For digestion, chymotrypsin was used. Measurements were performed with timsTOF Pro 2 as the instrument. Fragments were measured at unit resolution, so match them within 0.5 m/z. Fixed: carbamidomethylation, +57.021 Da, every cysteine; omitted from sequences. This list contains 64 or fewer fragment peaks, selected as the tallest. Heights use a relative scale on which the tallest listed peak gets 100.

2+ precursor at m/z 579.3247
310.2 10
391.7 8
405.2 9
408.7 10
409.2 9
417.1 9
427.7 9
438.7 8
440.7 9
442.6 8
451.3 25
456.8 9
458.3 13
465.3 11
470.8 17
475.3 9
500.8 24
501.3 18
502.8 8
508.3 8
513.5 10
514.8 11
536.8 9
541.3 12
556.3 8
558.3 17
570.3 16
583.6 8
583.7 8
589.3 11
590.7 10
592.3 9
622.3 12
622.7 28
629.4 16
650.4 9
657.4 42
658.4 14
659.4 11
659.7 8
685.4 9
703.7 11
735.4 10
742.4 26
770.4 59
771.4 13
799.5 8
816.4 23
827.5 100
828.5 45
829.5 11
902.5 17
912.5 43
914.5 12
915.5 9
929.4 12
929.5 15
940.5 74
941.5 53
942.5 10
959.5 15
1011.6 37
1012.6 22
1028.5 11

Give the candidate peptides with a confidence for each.
1. RLACGVIGIAQ (high)

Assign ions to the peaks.
827.5 is b(8), 940.5 is b(9), 770.4 is b(7), 941.5 is b(9) 13C, 828.5 is b(8) 13C, 657.4 is y(7), 1011.6 is b(10), 1012.6 is b(10) 13C, 501.3 is y(5) or b(4), 558.3 is b(5), 570.3 is precursor-H2O++, 658.4 is y(7) 13C, 771.4 is b(7) 13C, 541.3 is b(5)-NH3